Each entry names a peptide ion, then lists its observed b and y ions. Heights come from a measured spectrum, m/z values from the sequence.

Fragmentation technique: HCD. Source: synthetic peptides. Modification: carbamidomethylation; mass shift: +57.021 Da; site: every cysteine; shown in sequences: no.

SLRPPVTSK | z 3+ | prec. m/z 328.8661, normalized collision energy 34
BEGIN PEAKS
(147.113, 0.751) [y1]
(179.116, 0.263) [b3^2]
(201.123, 0.112) [b2]
(227.642, 0.165) [b4^2]
(234.145, 0.666) [y2]
(266.160, 0.013) [y5^2]
(276.169, 0.063) [b5^2]
(314.687, 0.023) [y6^2]
(335.193, 0.492) [y3]
(357.224, 1.000) [b3]
(392.737, 0.163) [y7^2]
(434.261, 0.108) [y4]
(449.279, 0.052) [y8^2]
(454.277, 0.576) [b4]
(531.314, 0.076) [y5]
(551.330, 0.069) [b5]
(628.366, 0.120) [y6]
(650.398, 0.026) [b6]
(751.446, 0.018) [b7]
END PEAKS

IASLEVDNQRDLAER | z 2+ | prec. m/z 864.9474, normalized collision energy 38
BEGIN PEAKS
(175.119, 0.728) [y1]
(185.128, 0.362) [b2]
(272.160, 0.361) [b3]
(304.162, 0.076) [y2]
(375.199, 0.125) [y3]
(385.245, 0.018) [b4]
(444.238, 0.047) [y7^2]
(488.283, 0.690) [y4]
(501.260, 1.000) [y8^2]
(558.773, 0.051) [y9^2]
(603.310, 0.190) [y5]
(608.307, 0.207) [y10^2]
(672.829, 0.027) [y11^2]
(729.371, 0.039) [y12^2]
(759.411, 0.009) [y6]
(772.887, 0.084) [y13^2]
(808.405, 0.107) [y14^2]
(842.425, 0.011) [b8]
(887.469, 0.009) [y7]
(1001.512, 0.031) [y8]
(1116.539, 0.013) [y9]
(1126.585, 0.031) [b10]
(1215.608, 0.012) [y10]
(1241.612, 0.249) [b11]
(1354.696, 0.020) [b12]
(1425.733, 0.039) [b13]
(1554.776, 0.113) [b14]
END PEAKS

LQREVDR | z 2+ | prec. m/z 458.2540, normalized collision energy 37
BEGIN PEAKS
(175.119, 1.000) [y1]
(242.150, 0.074) [b2]
(290.146, 0.030) [y2]
(389.214, 0.081) [y3]
(398.251, 0.040) [b3]
(401.712, 0.042) [y6^2]
(518.257, 0.155) [y4]
(527.294, 0.077) [b4]
(741.389, 0.239) [b6]
END PEAKS

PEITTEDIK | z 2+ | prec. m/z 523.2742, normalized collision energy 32
BEGIN PEAKS
(147.113, 0.435) [y1]
(227.103, 1.000) [b2]
(260.197, 0.543) [y2]
(340.187, 0.201) [b3]
(375.224, 0.123) [y3]
(441.234, 0.052) [b4]
(504.266, 0.081) [y4]
(605.314, 0.144) [y5]
(671.325, 0.026) [b6]
(706.362, 0.544) [y6]
(786.352, 0.214) [b7]
(819.446, 0.794) [y7]
(948.488, 0.473) [y8]
END PEAKS